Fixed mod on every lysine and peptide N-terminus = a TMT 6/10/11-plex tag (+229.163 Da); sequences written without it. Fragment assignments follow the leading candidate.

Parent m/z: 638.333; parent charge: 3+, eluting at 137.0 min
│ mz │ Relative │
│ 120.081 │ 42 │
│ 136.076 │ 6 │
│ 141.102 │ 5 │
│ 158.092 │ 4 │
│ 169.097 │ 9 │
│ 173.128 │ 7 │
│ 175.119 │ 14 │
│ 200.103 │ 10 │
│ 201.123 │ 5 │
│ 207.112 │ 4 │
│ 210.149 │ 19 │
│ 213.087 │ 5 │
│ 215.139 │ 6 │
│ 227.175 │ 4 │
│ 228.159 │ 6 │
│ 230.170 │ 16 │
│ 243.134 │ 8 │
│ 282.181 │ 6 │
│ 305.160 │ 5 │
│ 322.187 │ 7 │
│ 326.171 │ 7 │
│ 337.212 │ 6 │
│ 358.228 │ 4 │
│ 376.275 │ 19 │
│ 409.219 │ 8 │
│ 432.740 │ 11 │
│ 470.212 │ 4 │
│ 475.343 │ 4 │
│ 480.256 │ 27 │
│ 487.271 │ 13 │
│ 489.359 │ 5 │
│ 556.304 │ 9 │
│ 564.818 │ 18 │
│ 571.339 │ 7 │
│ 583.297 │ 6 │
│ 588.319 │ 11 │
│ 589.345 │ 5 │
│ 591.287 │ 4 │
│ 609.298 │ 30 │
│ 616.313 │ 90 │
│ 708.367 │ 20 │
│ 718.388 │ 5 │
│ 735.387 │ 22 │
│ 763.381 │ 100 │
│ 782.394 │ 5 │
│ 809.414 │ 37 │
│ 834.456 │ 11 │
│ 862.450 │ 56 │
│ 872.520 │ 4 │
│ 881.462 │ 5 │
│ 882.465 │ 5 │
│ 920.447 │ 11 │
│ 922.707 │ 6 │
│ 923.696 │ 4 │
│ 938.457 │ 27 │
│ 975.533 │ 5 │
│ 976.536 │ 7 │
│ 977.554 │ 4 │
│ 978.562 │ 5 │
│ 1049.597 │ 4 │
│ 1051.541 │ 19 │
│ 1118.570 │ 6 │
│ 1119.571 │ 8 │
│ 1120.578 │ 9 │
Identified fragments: 120.081 [immonium F], 158.092 [y1-NH3], 173.128 [int TV-CO], 175.119 [y1], 201.123 [int TV], 215.139 [int IE-CO], 230.170 [cleaved tag], 243.134 [int IE], 305.160 [y2-NH3], 322.187 [y2], 358.228 [b2], 409.219 [y3], 480.256 [y4], 487.271 [b3], 588.319 [a4], 591.287 [y5-H2O], 609.298 [y5], 616.313 [b4], 708.367 [y6], 735.387 [a5], 763.381 [b5], 809.414 [y7], 834.456 [a6], 862.450 [b6], 920.447 [y8-H2O], 938.457 [y8], 975.533 [b7], 1051.541 [y9]
Potential peptides:
- GAEEFVIETVEASFR, 99%
Mods: only the fixed ones; Theoretical neutral mass: 1911.9781 Da; Matched intensity: 71%; Bond coverage: 13 of 14; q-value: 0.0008; Protein: Translocon-associated protein subunit alpha (l(1)G0320, Q9W335); Location: 103-117; Observed mass: 1911.977 Da; Stretches of unproven order: G1-A2

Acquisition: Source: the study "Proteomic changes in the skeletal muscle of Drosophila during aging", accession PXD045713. The biological material was derived from Drosophila melanogaster. Sample conditions: run type: fraction series; strain: w1118; material: thorax (skeletal muscle), male; mixed conditions: age 1 week and 8 weeks; fraction: 13. The peptides result from digestion with trypsin. Fragment spectra were generated by HCD and measured on Orbitrap Fusion.